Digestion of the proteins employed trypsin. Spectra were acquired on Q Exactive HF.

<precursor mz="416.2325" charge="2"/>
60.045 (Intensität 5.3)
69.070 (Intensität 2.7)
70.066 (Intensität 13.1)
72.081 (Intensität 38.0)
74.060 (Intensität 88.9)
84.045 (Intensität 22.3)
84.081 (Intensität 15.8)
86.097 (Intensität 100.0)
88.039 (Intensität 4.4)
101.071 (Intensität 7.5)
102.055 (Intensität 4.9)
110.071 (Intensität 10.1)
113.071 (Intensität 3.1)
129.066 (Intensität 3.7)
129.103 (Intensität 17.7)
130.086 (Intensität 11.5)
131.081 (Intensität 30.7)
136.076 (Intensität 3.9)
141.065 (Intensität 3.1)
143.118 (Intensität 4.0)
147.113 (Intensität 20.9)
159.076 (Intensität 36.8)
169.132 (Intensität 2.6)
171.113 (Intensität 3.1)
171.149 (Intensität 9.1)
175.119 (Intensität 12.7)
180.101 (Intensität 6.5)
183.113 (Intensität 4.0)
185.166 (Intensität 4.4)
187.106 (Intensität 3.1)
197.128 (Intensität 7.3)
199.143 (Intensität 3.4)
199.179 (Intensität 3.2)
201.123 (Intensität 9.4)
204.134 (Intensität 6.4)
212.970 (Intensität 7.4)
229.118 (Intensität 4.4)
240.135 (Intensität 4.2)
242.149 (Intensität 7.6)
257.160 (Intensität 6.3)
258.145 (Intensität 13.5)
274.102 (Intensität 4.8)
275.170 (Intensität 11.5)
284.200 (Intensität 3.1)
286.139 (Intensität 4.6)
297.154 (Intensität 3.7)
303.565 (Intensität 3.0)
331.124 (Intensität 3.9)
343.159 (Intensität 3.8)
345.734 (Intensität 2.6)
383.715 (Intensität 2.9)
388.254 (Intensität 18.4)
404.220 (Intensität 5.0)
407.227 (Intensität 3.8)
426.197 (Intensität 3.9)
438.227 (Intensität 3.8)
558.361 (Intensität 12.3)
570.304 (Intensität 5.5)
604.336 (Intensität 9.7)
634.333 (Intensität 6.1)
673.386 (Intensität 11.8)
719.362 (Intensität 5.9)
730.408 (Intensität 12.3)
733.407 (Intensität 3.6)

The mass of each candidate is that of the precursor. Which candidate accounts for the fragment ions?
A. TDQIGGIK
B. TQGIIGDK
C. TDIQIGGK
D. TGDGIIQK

Final answer: D, TGDGIIQK. The b and y ion matches total 2 for A, 2 for B, 3 for C and 9 for D.

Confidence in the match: secure
Ions assigned: 147.11 y1 +K | 275.17 y2 +Q | 388.25 y3 +I | 558.36 y5 +GI | 673.39 y6 +D | 730.41 y7 +G | 159.08 b2 +TG | 274.10 b3 +D | 331.12 b4 +G | 129.10 y1-H2O | 130.09 y1-NH3 | 257.16 y2-H2O | 258.15 y2-NH3 | 141.07 b2-H2O | 426.20 b5-H2O | 74.06 a1 | 131.08 a2 | 407.23 p-H2O 2+ | 143.12 internal GI-CO | 171.11 internal GI | 242.15 internal IQ | 286.14 internal DGI | 343.16 internal GDGI | 84.05 Imm-Q-NH3 | 84.08 Imm-K-NH3 | 86.10 Imm-L/I | 88.04 Imm-D | 101.07 Imm-Q